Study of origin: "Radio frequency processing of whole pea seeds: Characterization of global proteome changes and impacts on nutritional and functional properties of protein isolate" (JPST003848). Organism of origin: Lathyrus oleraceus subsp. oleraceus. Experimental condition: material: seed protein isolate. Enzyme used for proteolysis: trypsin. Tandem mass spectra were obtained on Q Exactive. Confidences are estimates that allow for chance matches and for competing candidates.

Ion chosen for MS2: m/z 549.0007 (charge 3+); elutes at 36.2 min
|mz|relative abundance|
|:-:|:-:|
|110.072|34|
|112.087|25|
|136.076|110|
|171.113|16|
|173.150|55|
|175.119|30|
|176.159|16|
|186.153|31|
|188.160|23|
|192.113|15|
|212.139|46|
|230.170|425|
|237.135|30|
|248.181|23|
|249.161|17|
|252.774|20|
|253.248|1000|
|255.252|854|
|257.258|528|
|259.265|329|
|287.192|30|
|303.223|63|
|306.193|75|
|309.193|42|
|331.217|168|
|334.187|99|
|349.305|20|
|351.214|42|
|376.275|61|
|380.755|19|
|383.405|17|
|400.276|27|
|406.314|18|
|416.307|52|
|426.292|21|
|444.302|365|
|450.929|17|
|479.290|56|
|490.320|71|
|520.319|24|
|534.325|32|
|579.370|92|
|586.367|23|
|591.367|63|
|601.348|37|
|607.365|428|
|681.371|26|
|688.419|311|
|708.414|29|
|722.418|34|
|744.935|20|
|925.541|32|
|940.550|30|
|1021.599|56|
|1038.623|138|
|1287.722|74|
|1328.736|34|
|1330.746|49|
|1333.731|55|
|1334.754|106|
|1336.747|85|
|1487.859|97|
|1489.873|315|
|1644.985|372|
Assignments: y1+ +K(tmt) 376.275 | y2+ +N 490.320 | y3+ +T 591.367 | y4+ +P 688.419 | y7+ +PPR 1038.623 | y8++ +Y 601.348 | b1+ +(tmt)-T 331.217 | b2+ +L 444.302 | b3+ +Y 607.365 | b6++ +PPR 479.290 | y7-NH3+ 1021.599 | b2-H2O+ 426.292 | b6-NH3+ 940.550 | a1+ 303.223 | a2+ 416.307 | a3+ 579.370 | precursor+ 1644.985 | internal-PPR 351.214 | imm(R-NH3) 112.087 | imm(Y) 136.076 | whole tag 230.170
Putative IDs:
- (tmt)-TLYPPRPTNK(tmt) [99%]
PTMs: a TMT 6/10/11-plex tag on the N-terminus and a TMT 6/10/11-plex tag on K10 | Molecular formula: C70[13C]8H127N17[15N]2O19 | Theoretical neutral mass: 1643.9765 Da | Mass error: +2.3 ppm | Share of listed intensity explained: 40% | Bond coverage: 7 of 9 | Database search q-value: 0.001 | From protein: DUF642 domain-containing protein (KIW84_060804, A0A9D5A3A7) | Protein positions: 183-192 | Order taken from the database: P4-R6